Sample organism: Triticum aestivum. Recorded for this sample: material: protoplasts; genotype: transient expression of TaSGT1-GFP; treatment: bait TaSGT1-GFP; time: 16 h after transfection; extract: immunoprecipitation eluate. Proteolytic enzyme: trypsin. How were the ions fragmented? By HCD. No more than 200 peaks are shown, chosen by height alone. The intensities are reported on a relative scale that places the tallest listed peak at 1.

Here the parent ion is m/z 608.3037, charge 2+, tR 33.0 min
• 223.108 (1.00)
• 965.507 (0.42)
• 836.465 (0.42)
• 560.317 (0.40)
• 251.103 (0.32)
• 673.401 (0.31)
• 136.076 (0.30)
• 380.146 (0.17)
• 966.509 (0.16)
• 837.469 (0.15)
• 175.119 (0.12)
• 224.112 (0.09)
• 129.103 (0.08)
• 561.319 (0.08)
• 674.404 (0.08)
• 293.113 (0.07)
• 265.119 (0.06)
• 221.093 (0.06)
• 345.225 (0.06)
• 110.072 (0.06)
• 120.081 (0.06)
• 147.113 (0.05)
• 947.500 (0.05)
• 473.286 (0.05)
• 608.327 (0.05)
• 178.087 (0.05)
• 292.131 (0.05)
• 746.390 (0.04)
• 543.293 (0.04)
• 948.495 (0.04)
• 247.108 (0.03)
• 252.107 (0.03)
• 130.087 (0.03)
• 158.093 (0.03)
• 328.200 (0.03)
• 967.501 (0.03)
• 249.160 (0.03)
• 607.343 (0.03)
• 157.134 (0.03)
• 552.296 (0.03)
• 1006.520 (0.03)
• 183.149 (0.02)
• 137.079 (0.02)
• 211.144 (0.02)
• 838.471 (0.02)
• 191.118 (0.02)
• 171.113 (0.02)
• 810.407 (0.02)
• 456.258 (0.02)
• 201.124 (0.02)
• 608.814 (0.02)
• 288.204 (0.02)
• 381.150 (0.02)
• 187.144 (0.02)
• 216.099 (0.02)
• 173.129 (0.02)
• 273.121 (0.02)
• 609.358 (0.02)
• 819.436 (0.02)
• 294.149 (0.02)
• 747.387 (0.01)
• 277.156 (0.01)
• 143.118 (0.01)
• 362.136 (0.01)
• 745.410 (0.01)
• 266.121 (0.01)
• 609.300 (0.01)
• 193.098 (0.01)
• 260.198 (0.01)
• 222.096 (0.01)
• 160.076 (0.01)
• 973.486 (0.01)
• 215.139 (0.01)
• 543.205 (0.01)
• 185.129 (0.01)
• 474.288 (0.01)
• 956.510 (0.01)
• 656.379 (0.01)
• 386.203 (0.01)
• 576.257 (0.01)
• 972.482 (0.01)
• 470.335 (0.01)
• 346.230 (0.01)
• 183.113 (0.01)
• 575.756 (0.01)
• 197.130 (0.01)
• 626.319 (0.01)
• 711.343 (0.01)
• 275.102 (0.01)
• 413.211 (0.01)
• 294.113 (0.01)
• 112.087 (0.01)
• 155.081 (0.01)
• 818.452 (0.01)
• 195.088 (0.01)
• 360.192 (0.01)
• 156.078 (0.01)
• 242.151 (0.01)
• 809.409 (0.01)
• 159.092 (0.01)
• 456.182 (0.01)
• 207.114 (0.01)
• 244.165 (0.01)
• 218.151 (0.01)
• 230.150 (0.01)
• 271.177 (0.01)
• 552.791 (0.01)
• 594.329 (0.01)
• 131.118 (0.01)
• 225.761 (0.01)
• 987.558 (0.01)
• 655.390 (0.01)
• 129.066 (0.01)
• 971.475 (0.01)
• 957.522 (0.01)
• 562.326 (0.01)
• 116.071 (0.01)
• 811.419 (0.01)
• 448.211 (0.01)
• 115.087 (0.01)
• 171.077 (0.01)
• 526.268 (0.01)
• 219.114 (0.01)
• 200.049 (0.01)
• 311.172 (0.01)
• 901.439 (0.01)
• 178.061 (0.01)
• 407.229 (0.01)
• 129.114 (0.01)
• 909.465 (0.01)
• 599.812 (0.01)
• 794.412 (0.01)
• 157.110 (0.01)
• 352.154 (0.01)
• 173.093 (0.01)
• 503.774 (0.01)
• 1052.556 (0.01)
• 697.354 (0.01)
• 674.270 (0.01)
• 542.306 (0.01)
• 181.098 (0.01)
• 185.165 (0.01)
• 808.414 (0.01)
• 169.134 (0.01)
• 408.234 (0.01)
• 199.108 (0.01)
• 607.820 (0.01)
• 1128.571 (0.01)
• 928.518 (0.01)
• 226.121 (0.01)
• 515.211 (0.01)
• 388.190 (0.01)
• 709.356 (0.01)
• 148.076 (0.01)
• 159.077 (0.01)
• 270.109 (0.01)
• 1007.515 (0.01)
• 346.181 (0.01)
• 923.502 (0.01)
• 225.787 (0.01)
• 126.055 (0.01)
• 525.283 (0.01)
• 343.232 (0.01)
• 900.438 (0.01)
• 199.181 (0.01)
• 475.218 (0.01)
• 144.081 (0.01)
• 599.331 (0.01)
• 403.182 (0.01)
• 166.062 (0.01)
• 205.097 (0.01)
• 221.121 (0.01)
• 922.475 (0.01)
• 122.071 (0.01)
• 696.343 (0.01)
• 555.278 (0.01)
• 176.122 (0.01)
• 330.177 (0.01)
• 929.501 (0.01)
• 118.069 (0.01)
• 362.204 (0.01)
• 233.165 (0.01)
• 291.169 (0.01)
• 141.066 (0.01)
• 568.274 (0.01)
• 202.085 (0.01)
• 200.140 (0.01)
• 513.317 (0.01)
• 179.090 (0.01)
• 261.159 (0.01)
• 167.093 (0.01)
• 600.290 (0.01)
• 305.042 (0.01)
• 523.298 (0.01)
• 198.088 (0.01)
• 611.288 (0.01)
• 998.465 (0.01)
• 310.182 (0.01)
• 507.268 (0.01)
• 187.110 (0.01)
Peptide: SYEYISQGLR
Match probability: 0.50
Other possibilities: SYEYLSQGLR (prob. 0.50)
Mass alone cannot separate the I and L versions.
Fragment ions (first sequence):
223.108,a2
965.507,y8
836.465,y7
560.317,y5
251.103,b2
673.401,y6
136.076,Imm-Y
380.146,b3
966.509,y8 M+1
837.469,y7 M+1
175.119,y1
224.112,a2 M+1
561.319,y5 M+1
674.404,y6 M+1
293.113,internal YE
265.119,internal YE-CO
345.225,y3
947.500,y8-H2O
473.286,y4
543.293,y5-NH3
252.107,b2 M+1
158.093,y1-NH3
328.200,y3-NH3
249.160,internal YI-CO
137.079,Imm-Y M+1
838.471,y7 M+2
171.113,internal GL
456.258,y4-NH3
201.124,internal IS
288.204,y2
381.150,b3 M+1
216.099,internal SQ
173.129,internal IS-CO
273.121,internal SQG
819.436,y7-NH3
277.156,internal YI
143.118,internal GL-CO
362.136,b3-H2O
266.121,internal YE-CO M+1
543.205,b4
474.288,y4 M+1
656.379,y6-NH3
386.203,internal ISQG
346.230,y3 M+1
183.113,internal IS-H2O
275.102,internal YE-H2O
294.113,internal YE M+1
112.087,Imm-R-NH3
818.452,y7-H2O
271.177,y2-NH3
655.390,y6-H2O
562.326,y5 M+2
129.114,Imm-R
157.110,y1-H2O
352.154,a3
542.306,y5-H2O
1128.571,y9
515.211,a4
176.122,y1 M+1
198.088,internal SQ-H2O